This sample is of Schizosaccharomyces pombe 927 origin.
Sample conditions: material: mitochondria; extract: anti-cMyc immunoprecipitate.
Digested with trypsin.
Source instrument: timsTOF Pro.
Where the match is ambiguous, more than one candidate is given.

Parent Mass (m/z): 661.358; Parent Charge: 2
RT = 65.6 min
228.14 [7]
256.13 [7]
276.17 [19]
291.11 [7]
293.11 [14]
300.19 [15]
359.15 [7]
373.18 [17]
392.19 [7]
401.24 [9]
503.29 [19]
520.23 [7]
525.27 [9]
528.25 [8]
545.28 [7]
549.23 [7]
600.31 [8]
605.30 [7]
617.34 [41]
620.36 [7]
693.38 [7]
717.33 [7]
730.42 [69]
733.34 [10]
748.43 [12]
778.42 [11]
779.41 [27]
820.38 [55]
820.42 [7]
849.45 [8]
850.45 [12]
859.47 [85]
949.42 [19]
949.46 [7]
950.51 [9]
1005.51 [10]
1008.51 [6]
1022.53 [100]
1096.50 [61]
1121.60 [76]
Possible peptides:
1. TVVYEINLNTR, probability 0.99
Modified residues: none
Theoretical neutral mass: 1320.7038 Da
Matched intensity: 56%
Cleavages seen: 7 of 10
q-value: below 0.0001
Protein's organism: Schizosaccharomyces pombe
Measured neutral mass: 1320.701 Da
Peak labels:
276.17  y2
300.19  b3
373.18  y3-NH3
503.29  y4
600.31  y5-NH3
617.34  y5
730.42  y6
859.47  y7
1005.51  y8-NH3
1022.53  y8
1121.60  y9